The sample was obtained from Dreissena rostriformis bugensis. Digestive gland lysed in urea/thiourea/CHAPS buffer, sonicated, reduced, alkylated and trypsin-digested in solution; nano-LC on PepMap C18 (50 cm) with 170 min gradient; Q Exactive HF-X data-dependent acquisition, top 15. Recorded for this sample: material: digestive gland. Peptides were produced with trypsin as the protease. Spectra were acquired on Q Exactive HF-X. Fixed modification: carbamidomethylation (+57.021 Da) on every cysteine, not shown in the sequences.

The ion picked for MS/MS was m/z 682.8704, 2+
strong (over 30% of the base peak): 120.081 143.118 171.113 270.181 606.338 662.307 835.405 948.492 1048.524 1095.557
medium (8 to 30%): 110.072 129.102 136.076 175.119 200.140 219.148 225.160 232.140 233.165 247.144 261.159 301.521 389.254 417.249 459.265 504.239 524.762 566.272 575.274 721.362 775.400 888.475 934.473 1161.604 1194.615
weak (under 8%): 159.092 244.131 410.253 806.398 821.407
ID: GIVFINDFNLGR (confidence 0.99)
Mods: none; Theoretical neutral mass: 1363.7248 Da; Mass error: +1.0 ppm; Intensity explained: 67%; Cleavages seen: 9 of 11; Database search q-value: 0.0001; Observed mass: 1363.726 Da; Residues whose order the peaks leave open: G1-I2, N9-L10
Ion assignments: 120.081: F immonium, 143.118: a_2, 171.113: b_2, 175.119: y_1, 219.148: int VF-CO, 232.140: y_2, 233.165: int FI-CO, 247.144: int VF, 261.159: int FI, 270.181: b_3, 389.254: a_4, 417.249: b_4, 459.265: y_4, 606.338: y_5, 721.362: y_6, 835.405: y_7, 948.492: y_8, 1095.557: y_9, 1194.615: y_10
Looks chimeric with: IEWHPSALNILLSAGADNK, charge 3, m/z 683.69; its peaks: 504.239: y_5, 566.272: b_4, 575.274: y_6, 662.307: y_7, 888.475: y_9, 934.473: b_8, 1048.524: b_9, 1161.604: b_10